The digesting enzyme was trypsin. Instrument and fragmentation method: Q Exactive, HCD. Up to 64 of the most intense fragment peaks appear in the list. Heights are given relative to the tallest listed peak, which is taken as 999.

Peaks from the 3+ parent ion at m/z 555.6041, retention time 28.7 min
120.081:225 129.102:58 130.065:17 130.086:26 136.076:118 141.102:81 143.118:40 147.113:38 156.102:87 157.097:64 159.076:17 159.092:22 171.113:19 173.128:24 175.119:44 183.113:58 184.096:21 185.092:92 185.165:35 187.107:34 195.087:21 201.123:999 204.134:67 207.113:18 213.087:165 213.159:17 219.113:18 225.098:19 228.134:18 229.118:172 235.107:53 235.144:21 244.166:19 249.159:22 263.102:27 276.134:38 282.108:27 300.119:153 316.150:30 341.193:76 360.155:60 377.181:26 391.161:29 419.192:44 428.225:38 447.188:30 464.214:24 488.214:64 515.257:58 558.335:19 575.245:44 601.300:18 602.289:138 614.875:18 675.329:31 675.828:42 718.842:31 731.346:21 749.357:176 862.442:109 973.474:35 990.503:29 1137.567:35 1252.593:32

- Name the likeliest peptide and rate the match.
  DISPDFQLFSSSHGK
Match confidence: 0.99

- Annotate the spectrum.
  120.081: immonium F | 129.102: y1-H2O | 130.086: y1-NH3 | 147.113: y1 | 157.097: internal SP-CO | 185.092: internal SP | 187.107: y2-NH3 | 195.087: internal HG | 201.123: a2 | 204.134: y2 | 207.113: internal FS-CO | 213.087: internal PD | 225.098: internal SH | 229.118: b2 | 235.107: internal FS | 263.102: internal DF | 276.134: internal FQ | 282.108: internal SPD-H2O | 300.119: internal SPD | 316.150: b3 | 341.193: y3 | 360.155: internal PDF | 391.161: internal DFQ | 428.225: y4 | 447.188: internal SPDF | 488.214: internal PDFQ | 515.257: y5 | 601.300: internal PDFQL | 602.289: y6 | 675.329: y12²⁺ | 675.828: y12²⁺ iso1 | 718.842: y13²⁺ | 749.357: y7 | 862.442: y8 | 973.474: y9-NH3 | 990.503: y9 | 1137.567: y10 | 1252.593: y11